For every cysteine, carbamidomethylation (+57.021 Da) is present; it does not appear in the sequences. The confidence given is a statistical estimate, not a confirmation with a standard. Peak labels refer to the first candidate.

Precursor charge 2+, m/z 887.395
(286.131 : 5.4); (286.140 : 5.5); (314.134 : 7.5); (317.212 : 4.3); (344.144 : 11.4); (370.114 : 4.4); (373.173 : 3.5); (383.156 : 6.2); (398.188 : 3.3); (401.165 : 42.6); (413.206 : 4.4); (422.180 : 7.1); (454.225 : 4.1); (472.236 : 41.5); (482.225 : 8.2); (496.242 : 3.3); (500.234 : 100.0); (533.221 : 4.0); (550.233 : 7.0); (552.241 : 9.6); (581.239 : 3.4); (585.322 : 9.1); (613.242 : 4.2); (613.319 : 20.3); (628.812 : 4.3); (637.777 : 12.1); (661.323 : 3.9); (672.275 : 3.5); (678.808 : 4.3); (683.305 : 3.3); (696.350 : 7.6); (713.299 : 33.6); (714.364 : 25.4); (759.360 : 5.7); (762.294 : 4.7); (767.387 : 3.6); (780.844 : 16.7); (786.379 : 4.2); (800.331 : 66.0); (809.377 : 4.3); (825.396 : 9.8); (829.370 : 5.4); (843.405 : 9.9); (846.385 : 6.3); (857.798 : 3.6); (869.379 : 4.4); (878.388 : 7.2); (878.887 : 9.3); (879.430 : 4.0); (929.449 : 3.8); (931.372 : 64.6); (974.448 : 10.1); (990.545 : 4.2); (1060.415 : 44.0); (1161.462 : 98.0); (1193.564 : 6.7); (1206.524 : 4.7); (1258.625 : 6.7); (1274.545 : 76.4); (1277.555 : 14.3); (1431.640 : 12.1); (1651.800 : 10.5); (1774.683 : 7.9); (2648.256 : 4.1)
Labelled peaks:
422.180 → y3 +CSR
550.233 → y4 +Q
713.299 → y5 +Y
800.331 → y6 +S
931.372 → y7 +M
1060.415 → y8 +E
1161.462 → y9 +T
581.239 → y9 2+
1274.545 → y10 +I
637.777 → y10 2+
344.144 → b3 +DVE
401.165 → b4 +G
500.234 → b5 +V
613.319 → b6 +I
714.364 → b7 +T
843.405 → b8 +E
974.448 → b9 +M
383.156 → b4-H2O
482.225 → b5-H2O
696.350 → b7-H2O
825.396 → b8-H2O
1206.524 → b11-H2O
373.173 → a4
472.236 → a5
585.322 → a6
878.388 → precursor-H2O 2+
286.140 → int VEG
878.887 → precursor-H2O 2+ 13C
Candidates, best first:
#1 DVEGVITEMSYQCSR (99%)
PTMs: only the fixed ones
Bond coverage: 10 of 14
Precursor neutral mass: 1772.775 Da
Residues the ladder does not order: D1-E3, C13-R15

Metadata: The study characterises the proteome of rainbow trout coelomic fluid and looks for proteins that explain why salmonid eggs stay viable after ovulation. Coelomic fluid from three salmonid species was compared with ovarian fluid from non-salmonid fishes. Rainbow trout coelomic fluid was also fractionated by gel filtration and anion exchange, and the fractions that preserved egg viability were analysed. Digestion: trypsin. Measurements were performed with timsTOF Pro as the instrument.